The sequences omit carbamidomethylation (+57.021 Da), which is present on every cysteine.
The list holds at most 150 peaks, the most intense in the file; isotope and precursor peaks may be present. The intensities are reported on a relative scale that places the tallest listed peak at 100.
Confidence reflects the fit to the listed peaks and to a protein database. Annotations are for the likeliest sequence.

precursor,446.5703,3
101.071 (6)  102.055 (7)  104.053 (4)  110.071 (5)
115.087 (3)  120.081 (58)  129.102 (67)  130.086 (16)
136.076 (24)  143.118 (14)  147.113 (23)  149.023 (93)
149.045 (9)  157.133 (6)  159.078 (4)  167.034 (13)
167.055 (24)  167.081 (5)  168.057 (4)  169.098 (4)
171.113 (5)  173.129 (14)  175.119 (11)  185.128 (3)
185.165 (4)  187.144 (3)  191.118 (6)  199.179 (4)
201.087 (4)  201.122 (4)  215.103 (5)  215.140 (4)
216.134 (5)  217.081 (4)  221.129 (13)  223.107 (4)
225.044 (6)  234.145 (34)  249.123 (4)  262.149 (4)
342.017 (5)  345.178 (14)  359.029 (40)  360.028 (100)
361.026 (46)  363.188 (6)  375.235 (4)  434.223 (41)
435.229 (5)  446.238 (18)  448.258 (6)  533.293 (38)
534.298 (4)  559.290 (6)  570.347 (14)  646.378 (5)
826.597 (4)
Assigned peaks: 147.113 (y1 +K), 234.145 (y2 +S), 363.188 (y3 +E), 434.223 (y4 +A), 533.293 (y5 +V), 646.378 (y6 +L), 215.103 (b2 +VD), 129.102 (y1-H2O), 130.086 (y1-NH3), 216.134 (y2-H2O), 345.178 (y3-H2O), 102.055 (Imm-E), 120.081 (Imm-F), 435.229 (y4 iso1), 534.298 (y5 iso1)
Peptide call: VDTFGTALVAESK - 99%
Elemental formula: C59H96N14O21
Calculated monoisotopic mass: 1336.6874 Da
Precursor error: +1.2 ppm
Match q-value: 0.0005
Observed mass: 1336.689 Da
Residues the ladder does not order: V1-D2, T3-A7

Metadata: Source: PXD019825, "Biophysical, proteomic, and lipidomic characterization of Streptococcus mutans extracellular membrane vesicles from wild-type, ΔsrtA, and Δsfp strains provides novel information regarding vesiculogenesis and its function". The origin of the sample is Streptococcus mutans serotype C. Bligh and Dyer protein extraction, trypsin/Lys-C digestion, nanoLC on C18 with a 260 min gradient, Q Exactive HF Orbitrap, label-free, data-dependent acquisition. Recorded for this sample: material: cytoplasmic membrane; medium: Terleckyj defined medium; genotype: srtA deletion. Digested with trypsin. Spectra were acquired on Q Exactive HF.